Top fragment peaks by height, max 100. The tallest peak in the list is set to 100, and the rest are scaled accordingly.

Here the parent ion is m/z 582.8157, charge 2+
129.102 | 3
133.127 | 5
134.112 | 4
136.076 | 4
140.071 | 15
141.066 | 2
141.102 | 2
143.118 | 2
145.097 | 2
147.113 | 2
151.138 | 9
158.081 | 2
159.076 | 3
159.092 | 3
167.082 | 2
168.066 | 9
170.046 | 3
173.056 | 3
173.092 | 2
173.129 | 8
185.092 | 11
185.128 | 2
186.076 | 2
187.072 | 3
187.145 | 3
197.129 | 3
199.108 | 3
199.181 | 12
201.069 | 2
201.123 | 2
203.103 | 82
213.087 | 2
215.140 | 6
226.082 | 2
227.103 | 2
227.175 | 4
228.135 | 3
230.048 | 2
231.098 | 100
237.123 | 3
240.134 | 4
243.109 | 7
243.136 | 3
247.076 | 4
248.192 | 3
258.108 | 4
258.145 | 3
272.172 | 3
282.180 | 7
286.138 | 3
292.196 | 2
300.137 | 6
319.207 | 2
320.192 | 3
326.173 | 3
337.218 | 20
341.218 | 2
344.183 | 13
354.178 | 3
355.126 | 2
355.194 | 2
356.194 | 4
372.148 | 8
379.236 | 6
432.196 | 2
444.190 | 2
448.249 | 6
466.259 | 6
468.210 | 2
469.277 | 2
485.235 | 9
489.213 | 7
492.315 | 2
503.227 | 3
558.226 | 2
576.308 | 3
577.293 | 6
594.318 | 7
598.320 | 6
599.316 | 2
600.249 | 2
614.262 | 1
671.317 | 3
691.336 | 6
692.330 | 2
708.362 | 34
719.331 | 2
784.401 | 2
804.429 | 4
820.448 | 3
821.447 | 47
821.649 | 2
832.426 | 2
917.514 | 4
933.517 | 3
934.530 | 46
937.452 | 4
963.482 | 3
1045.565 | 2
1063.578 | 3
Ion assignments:
- 151.138: y1 +K[Label:2H(4)]
- 337.218: y2 +W
- 466.259: y3 +E
- 594.318: y4 +Q
- 708.362: y5 +N
- 821.447: y6 +L
- 934.530: y7 +I
- 1063.578: y8 +E
- 231.098: b2 +TE
- 344.183: b3 +I
- 133.127: y1-H2O
- 134.112: y1-NH3
- 319.207: y2-H2O
- 320.192: y2-NH3
- 448.249: y3-H2O
- 576.308: y4-H2O
- 577.293: y4-NH3
- 691.336: y5-NH3
- 1045.565: y8-H2O
- 213.087: b2-H2O
- 326.173: b3-H2O
- 203.103: a2
- 199.181: int. IL-CO
- 215.140: int. EI-CO
- 227.175: int. IL
- 228.135: int. LN
- 243.109: int. NQ
- 243.136: int. EI
- 258.108: int. QE
- 341.218: int. ILN
- 356.194: int. LNQ
- 444.190: int. QEW
- 469.277: int. ILNQ
- 485.235: int. LNQE
- 159.092: Imm-W
Candidate sequences: {"TEILNQEWK[Label:2H(4)]": 0.99}
PTMs: a SILAC label on K9
Chemical formula: C52H77[2H]4N13O17
Mass error: +3.8 ppm
Intensity explained: 68%
Bond coverage: 8 of 8
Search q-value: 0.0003
Protein's organism: Homo sapiens
Precursor neutral mass: 1163.617 Da
Stretches of unproven order: none

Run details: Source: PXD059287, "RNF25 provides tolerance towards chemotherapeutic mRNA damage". Organism: Homo sapiens. Sample conditions: strain: HAP1; material: cells; dose: 5 µM; time: 4 hours; extract: diGly (ubiquitin remnant) peptide enrichment. enzyme=trypsin. Mass spectrometer: Q Exactive Plus. Fragmentation method: HCD.